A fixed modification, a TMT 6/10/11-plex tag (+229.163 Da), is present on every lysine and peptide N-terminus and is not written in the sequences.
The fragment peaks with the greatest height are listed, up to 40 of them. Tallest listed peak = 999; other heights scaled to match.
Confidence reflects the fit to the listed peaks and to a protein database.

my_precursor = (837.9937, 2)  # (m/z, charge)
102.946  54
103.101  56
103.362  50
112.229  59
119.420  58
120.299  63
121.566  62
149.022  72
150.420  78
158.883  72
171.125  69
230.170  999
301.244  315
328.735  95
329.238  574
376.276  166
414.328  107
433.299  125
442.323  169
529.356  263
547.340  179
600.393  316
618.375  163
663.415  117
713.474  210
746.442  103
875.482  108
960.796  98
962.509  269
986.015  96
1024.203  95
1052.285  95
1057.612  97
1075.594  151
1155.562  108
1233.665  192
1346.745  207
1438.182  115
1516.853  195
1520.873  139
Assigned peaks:
y1 +K 376.276
y2 +G 433.299
y3 +N 547.340
y4 +A 618.375
y5 +Q 746.442
y6 +E 875.482
y7 +S 962.509
y8 +L 1075.594
y10 +SA 1233.665
y11 +I 1346.745
b1 +V 329.238
b2 +I 442.323
b3 +S 529.356
b4 +A 600.393
b5 +L 713.474
b8 +SEQ 1057.612
a1 301.244
a2 414.328
intact tag 230.170
Rank 1: VISALSEQANGK
Reliability: confident
Could also be: none
Molecular formula: C67[13C]8H129N17[15N]2O23
Error: +0.6 ppm
Bond coverage: 11 of 11
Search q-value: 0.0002
Residues whose order the peaks leave open: none

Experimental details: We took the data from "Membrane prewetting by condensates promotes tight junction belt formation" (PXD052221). Sample species: Canis lupus familiaris. Sample details: strain: MDCK-II. The proteins were cleaved with trypsin. The instrument was Orbitrap Fusion Lumos.